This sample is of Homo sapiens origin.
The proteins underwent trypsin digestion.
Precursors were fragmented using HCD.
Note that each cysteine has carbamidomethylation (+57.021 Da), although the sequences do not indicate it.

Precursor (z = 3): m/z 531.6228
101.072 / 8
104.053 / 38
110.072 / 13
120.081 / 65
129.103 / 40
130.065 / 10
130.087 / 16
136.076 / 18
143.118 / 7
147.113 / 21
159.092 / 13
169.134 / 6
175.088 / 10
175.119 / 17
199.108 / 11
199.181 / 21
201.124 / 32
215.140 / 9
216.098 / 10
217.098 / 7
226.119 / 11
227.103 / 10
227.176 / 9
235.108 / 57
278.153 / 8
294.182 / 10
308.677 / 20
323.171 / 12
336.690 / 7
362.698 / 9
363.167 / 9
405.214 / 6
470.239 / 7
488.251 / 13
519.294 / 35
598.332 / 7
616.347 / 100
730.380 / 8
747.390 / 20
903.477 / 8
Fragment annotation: 101.072 imm(Q), 104.053 imm(M), 120.081 imm(F), 129.103 y1-H2O, 130.087 y1-NH3, 147.113 y1, 199.181 a2, 215.140 int LT, 216.098 int TN, 226.119 int PQ, 227.176 b2, 294.182 y2, 308.677 y5²⁺, 323.171 int PPQ, 363.167 int TNF, 405.214 y3-NH3, 470.239 int PPQF, 519.294 y4, 616.347 y5, 730.380 b7-NH3, 903.477 y8
Assignment: ILTNFTGVMPPQFK
Certainty: 99%
Next best: nothing close
PTMs: none; Monoisotopic mass: 1591.8432 Da; Error: +2.1 ppm; Intensity explained: 63%; From protein: CCR4-NOT transcription complex subunit 1 (CNOT1, A5YKK6); Order taken from the database: T3-T6, G7-M9, P11-Q12